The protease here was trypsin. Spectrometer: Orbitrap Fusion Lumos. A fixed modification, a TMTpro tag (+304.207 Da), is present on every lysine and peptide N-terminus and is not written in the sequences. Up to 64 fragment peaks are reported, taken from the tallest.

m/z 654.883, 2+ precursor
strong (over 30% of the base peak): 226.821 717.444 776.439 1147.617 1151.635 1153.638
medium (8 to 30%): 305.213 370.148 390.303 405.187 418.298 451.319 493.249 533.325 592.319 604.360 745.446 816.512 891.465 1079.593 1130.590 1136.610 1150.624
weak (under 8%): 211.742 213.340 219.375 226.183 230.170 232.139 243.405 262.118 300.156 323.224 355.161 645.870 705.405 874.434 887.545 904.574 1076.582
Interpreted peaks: y7 776.439; b4 717.444; b3 604.360; y3-NH3 405.187; b2 533.325; y8 891.465; b1 418.298; b5 816.512; y4 493.249; y5 592.319; a1 390.303; whole tag 305.213; y6 705.405; y2 232.139; y8-NH3 874.434; b6 887.545; prec-H2O^2 645.870; DAI internal 300.156
Suggested sequence: LDAIVAW[+3.9949]GR, probability 0.90
Calculated mass: 1307.7522 Da
Explained intensity: 42%
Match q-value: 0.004
Organism: Bdellovibrio bacteriovorus
Stretches of unproven order: G8-R9